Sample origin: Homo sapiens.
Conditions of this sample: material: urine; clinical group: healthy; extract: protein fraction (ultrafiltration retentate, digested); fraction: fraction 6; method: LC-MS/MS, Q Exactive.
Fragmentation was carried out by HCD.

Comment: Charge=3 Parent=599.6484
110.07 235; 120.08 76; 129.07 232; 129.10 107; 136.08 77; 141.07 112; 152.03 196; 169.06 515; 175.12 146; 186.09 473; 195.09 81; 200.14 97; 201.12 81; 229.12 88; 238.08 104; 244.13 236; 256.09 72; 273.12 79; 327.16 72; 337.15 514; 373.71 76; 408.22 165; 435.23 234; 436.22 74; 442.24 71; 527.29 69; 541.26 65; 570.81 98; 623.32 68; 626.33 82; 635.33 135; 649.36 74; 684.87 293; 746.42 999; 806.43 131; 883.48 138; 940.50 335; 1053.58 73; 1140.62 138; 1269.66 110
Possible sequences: {"GQSGVVESIGHPTLPYR": "99%"}
Modifications: none
Precursor error: +0.9 ppm
Intensity explained: 73%
Backbone bonds with an ion: 12 of 16
Protein's organism: Homo sapiens
Neutral mass: 1795.923 Da
Ions assigned:
Imm-H 110.07
Imm-Y 136.08
b2-NH3 169.06
y1 175.12
b2 186.09
GH internal 195.09
SI internal 201.12
VE internal 229.12
SGV internal 244.13
b3-NH3 256.09
b3 273.12
y6^2 373.71
y3 435.23
y7^2 442.24
y9^2 527.29
y10^2 570.81
y11-H2O^2 626.33
y11^2 635.33
y5 649.36
y12^2 684.87
y6 746.42
y15^2 806.43
y7 883.48
y8 940.50
y9 1053.58
y10 1140.62
y11 1269.66